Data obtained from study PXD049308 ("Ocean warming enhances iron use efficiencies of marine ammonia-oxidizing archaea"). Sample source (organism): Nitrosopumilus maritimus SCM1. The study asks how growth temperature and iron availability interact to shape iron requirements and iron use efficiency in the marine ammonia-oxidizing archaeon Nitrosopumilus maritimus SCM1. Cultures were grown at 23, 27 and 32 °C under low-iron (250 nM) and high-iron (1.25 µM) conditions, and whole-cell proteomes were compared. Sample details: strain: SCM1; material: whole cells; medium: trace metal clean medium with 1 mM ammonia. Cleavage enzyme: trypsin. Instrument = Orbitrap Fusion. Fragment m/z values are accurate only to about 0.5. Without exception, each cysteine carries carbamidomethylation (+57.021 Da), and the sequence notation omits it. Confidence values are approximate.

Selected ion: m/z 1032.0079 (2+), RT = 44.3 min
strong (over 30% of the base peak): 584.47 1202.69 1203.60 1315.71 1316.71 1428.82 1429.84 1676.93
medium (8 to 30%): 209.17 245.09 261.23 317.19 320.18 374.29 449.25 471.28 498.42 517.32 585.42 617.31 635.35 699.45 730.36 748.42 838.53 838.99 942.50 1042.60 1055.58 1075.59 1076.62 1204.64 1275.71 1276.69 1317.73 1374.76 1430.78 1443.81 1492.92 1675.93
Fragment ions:
584.47 → y5
1202.69 → y10
1203.60 → y10 M+1
1428.82 → y12
1315.71 → y11
1316.71 → y11 M+1
1429.84 → y12 M+1
585.42 → y5 M+1
374.29 → y3
699.45 → y6
617.31 → b6-H2O
261.23 → y2
730.36 → b7-H2O
1042.60 → y9
320.18 → b3
748.42 → b7
635.35 → b6
449.25 → b4
Top candidate: GFDESVLICDEVDPILNK - very high, 99%
Modifications: only the fixed ones
Chemical formula: C90H143N21O32S
Calculated mass: 2061.9929 Da
Intensity explained: 64%
Species: Nitrosopumilus maritimus
Precursor neutral mass: 2062.001 Da
Order not shown by the fragments: G1-D3, S5-V6, D10-V12, P14-I15, N17-K18